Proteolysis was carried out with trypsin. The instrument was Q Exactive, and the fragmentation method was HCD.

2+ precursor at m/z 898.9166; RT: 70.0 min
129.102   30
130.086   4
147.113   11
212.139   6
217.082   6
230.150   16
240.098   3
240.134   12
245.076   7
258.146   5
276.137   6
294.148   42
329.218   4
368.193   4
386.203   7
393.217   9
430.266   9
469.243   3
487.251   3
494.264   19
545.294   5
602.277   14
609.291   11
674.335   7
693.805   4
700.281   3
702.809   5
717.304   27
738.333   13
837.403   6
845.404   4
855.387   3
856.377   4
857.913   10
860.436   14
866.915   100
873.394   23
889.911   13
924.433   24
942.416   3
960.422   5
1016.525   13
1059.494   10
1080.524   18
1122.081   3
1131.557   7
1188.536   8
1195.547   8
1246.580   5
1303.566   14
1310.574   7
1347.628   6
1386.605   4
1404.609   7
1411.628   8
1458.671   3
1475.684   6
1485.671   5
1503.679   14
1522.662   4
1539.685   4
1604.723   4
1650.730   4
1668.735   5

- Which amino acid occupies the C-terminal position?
  Lysine, K.

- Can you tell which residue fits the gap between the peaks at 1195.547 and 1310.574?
  Observed difference: 115.027. Matching residue: aspartate (D). Residue mass: 115.027.

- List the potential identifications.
  KEQTDDGVSVEDTVM[Oxidation]K (prob. 0.99)

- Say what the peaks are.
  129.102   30 y1-H2O
130.086   4 y1-NH3
147.113   11 y1
212.139   6 ?
217.082   6 int TD
230.150   16 a2
240.098   3 ?
240.134   12 b2-H2O
245.076   7 int ED
258.146   5 b2
276.137   6 y2-H2O
294.148   42 y2
329.218   4 y3-CH4SO
368.193   4 b3-H2O
386.203   7 b3
393.217   9 y3
430.266   9 y4-CH4SO
469.243   3 b4-H2O
487.251   3 b4
494.264   19 y4
545.294   5 y5-CH4SO
602.277   14 b5
609.291   11 y5
674.335   7 y6-CH4SO
693.805   4 b13-H2O++
700.281   3 b6-NH3
702.809   5 b13++
717.304   27 b6
738.333   13 y6
837.403   6 y7
845.404   4 a8
855.387   3 b8-H2O
856.377   4 ?
857.913   10 ?
860.436   14 y8-CH4SO
866.915   100 prec-CH4SO++
873.394   23 b8
889.911   13 prec-H2O++
924.433   24 y8
942.416   3 b9-H2O
960.422   5 b9
1016.525   13 y10-CH4SO
1059.494   10 b10
1080.524   18 y10
1122.081   3 ?
1131.557   7 y11-CH4SO
1188.536   8 b11
1195.547   8 y11
1246.580   5 y12-CH4SO
1303.566   14 b12
1310.574   7 y12
1347.628   6 y13-CH4SO
1386.605   4 b13-H2O
1404.609   7 b13
1411.628   8 y13
1458.671   3 ?
1475.684   6 a14
1485.671   5 b14-H2O
1503.679   14 b14
1522.662   4 y14-NH3
1539.685   4 y14
1604.723   4 y15-CH4SO
1650.730   4 ?
1668.735   5 y15

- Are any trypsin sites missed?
  Missed sites: 1, after K1.

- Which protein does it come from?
  DEK domain-containing chromatin-associated protein 3 (DEK3, Q9SUA1), residues 112 to 127; it is shared, with other genes numbering 4.